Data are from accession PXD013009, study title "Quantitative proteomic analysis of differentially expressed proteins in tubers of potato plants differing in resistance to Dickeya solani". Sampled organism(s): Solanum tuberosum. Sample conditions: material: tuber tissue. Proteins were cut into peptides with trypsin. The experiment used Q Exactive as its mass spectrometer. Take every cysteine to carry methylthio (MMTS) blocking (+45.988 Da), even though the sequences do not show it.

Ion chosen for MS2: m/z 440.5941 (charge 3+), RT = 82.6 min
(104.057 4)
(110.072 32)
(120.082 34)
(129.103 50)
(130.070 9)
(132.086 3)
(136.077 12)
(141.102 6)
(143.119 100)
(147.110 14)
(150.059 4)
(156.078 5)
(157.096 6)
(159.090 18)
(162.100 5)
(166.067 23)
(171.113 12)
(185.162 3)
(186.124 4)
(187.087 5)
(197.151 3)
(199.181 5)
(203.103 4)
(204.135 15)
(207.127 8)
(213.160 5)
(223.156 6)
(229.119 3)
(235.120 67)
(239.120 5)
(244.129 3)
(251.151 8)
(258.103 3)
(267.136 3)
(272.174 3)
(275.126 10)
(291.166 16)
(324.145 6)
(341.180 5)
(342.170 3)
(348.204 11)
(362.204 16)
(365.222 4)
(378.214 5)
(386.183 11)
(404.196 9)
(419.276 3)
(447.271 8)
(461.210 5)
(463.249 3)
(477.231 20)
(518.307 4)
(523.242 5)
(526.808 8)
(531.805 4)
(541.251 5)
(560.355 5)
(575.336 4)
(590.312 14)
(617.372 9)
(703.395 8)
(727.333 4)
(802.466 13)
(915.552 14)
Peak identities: a2 143.119, int(PH) 235.120, y1-H2O 129.103, imm H 110.072, y5 477.231, y3 291.166, y4 362.204, y2 204.135, y6 590.312, y1 147.110, y9 915.552, y8 802.466, b2 171.113, int(IPH) 348.204, b6 617.372, y7 703.395, int(HL) 251.151, y10²⁺ 526.808, int(PHLV) 447.271, int(HL-CO) 223.156, int(PHLVI) 560.355, int(LV) 213.160, y5²⁺ 239.120, y2-H2O 186.124, b5 518.307, y11²⁺ 575.336, int(LD) 229.119
Candidate: GIPHLVILDASGK
Confidence: 0.99
Modified residues: none | Calculated monoisotopic mass: 1318.7609 Da | Mass error: -0.3 ppm | Explained intensity: 65% | Bonds covered: 11 of 12 | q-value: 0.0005 | Observed mass: 1318.760 Da